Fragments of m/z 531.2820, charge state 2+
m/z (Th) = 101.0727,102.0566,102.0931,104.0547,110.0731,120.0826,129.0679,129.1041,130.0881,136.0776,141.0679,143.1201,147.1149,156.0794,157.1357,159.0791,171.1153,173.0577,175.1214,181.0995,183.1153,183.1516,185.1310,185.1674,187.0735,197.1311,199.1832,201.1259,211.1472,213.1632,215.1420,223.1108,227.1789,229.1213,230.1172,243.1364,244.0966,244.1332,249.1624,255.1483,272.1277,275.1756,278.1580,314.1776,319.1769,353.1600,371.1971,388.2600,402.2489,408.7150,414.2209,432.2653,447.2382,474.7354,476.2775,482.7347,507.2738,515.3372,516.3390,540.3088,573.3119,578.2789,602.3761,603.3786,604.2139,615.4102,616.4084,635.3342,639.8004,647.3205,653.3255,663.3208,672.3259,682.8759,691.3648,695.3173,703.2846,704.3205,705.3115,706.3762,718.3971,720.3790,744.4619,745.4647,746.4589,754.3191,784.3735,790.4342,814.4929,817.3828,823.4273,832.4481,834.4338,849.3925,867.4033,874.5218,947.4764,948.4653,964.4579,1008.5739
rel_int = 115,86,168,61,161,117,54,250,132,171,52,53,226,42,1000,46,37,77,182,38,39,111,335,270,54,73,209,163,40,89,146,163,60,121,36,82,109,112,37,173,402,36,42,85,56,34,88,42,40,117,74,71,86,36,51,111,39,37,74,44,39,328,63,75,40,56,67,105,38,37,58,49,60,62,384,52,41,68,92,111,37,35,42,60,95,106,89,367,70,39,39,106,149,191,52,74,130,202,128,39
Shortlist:
- DGVVIMNASR, almost certain
Precursor mass error: +15.0 ppm; Share of listed intensity explained: 19%; Bond coverage: 6 of 9; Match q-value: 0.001
Peak labels: imm M at 104.0547, b2 at 173.0577, y1 at 175.1214, a3 at 244.1332, b3 at 272.1277, b4 at 371.1971, y4 at 447.2382, y5 at 578.2789, y6 at 691.3648, y7 at 790.4342

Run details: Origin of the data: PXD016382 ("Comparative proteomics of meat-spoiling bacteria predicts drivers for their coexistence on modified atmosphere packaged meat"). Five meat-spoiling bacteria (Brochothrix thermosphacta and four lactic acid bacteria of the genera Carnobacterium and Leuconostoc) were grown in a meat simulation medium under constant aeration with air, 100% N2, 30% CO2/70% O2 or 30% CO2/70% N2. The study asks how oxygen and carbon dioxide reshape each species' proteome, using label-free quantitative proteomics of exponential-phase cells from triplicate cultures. Sample details: material: bacterial cells; medium: meat simulation medium; time: exponential growth phase. Peptides were generated by digestion with trypsin. MS/MS on Q Exactive HF-X, fragmentation by HCD.